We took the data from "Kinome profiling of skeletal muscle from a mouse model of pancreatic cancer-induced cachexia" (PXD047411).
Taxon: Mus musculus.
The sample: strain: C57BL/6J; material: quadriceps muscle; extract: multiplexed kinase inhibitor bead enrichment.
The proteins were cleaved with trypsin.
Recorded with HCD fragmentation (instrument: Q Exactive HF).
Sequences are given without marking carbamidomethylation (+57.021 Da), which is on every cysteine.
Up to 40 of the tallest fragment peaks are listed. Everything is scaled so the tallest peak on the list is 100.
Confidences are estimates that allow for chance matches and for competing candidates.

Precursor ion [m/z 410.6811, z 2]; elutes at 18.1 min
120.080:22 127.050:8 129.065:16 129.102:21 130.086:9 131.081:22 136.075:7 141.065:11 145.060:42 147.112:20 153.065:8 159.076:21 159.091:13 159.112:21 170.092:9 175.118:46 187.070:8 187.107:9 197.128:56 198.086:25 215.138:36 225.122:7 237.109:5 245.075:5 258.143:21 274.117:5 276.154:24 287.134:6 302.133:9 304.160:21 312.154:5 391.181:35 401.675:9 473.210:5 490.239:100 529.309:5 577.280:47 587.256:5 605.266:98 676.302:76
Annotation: 175.118 y1+ +R; 304.160 y2+ +E; 490.239 y3+ +W; 605.266 y4+ +D; 676.302 y5+ +A; 145.060 b2+ +GS; 287.134 y2-NH3+; 473.210 y3-NH3+; 587.256 y4-H2O+; 127.050 b2-H2O+; 198.086 b3-H2O+; 401.675 p-H2O++; 131.081 internal-SA-CO; 141.065 internal-SA-H2O; 159.076 internal-SA; 187.070 internal-AD; 159.091 W immonium
Suggested sequence: GSADWER, 99%
Modified residues: none
Chemical formula: C34H49N11O13
Theoretical neutral mass: 819.3511 Da
Precursor error: -4.2 ppm
Explained intensity: 56%
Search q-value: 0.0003
Species: Mus musculus
Order taken from the database: G1-S2